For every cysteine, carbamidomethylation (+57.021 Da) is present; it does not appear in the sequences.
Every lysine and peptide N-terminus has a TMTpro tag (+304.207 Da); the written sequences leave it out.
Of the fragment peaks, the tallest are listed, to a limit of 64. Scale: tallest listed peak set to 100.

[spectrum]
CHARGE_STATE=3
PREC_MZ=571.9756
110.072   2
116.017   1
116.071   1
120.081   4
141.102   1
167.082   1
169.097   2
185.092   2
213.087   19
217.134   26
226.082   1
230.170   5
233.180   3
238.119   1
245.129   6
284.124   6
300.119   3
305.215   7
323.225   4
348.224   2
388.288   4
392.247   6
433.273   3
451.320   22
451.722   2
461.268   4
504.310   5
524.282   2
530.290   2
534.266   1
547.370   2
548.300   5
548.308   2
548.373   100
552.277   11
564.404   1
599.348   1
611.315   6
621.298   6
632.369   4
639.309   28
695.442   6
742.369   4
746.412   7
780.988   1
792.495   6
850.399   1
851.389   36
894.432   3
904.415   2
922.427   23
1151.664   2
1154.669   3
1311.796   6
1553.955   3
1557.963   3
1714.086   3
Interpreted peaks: 451.320 (y1) | 548.373 (y2) | 695.442 (y3) | 348.224 (y3^2+) | 792.495 (y4) | 392.247 (b1) | 552.277 (b2) | 639.309 (b3) | 851.389 (b5) | 922.427 (b6) | 534.266 (b2-H2O) | 621.298 (b3-H2O) | 904.415 (b6-H2O) | 524.282 (a2) | 611.315 (a3) | 894.432 (a6) | 141.102 (int AP-CO) | 167.082 (int SP-H2O) | 169.097 (int AP) | 185.092 (int SP) | 213.087 (int PD) | 217.134 (int PF-CO) | 245.129 (int PF) | 284.124 (int PDA) | 300.119 (int SPD) | 120.081 (imm. F) | 305.215 (intact tag)
Call: SCSPDAPFPK
Est. probability: 99%
Formula: C64[13C]14H122N14[15N]4O22S | Matched intensity: 80% | Bond coverage: 8 of 9 | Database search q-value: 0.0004 | Protein match: Vitamin D-binding protein (GC, A0A9F5IZV5) | Protein positions: 97-106 | Precursor neutral mass: 1712.905 Da

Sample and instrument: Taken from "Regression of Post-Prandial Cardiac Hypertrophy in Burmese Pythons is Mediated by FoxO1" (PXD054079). Organism: Python bivittatus. Recorded for this sample: material: heart ventricle tissue; mixed: pooled feeding timepoints (TMT multiplex). The proteins had been digested by trypsin. For these measurements the instrument was Q Exactive HF-X. The peak lists were processed by MaxQuant, which moves fragments of known charge to their 1+ m/z.